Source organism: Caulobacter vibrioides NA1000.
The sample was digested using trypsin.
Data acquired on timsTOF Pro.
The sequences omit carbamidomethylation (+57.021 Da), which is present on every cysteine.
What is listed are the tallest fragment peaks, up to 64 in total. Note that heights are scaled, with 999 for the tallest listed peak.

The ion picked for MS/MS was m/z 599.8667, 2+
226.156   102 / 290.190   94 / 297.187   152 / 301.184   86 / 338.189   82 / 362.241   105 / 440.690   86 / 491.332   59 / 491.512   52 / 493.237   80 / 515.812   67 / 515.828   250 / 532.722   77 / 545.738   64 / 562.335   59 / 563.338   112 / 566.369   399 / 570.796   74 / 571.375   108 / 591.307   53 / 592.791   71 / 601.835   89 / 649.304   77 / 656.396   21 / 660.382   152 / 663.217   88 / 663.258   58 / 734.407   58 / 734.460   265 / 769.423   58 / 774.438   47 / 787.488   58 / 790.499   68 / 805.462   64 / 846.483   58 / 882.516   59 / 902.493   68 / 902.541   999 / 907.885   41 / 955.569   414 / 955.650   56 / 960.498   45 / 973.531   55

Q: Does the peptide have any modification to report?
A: Modifications to report: none.

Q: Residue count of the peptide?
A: It has 12 residues.

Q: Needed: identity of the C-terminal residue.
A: That is lysine (K).

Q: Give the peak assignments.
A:
566.37  y5
734.46  y7
902.54  y9
515.83  y10++
297.19  b3
562.34  b6
955.57  b10
226.16  y2-H2O

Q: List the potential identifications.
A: PAKPAPAPPKPK 0.99

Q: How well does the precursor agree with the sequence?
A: Compared with the calculated m/z (599.8690), the error amounts to -3.8 ppm.

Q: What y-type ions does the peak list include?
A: y5, y7, y9 and y10.